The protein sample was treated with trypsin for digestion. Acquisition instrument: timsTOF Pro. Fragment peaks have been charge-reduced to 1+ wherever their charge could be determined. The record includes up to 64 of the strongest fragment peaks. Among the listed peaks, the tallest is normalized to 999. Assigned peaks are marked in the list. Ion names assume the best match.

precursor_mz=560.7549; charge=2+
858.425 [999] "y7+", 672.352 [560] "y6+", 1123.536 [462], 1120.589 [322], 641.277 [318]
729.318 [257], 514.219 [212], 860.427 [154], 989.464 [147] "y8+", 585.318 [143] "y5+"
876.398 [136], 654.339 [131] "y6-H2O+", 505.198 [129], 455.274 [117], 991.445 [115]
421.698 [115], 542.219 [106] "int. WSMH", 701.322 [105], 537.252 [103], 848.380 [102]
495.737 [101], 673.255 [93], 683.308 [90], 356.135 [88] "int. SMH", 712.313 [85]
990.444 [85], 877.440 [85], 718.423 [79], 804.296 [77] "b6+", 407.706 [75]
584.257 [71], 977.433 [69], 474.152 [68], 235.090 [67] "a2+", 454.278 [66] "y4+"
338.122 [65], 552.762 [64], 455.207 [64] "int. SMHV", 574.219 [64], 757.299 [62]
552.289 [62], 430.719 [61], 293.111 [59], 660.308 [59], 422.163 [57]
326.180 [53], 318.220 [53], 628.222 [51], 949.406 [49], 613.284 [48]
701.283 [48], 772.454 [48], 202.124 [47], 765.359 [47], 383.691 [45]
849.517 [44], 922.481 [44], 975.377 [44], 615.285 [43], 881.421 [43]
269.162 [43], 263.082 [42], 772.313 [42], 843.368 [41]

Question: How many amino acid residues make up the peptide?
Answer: It has 9 residues.

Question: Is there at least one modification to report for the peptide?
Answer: The answer is no.

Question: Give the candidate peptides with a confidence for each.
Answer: MMWSMHVAK
Confidence: high

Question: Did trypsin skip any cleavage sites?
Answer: No missed cleavages.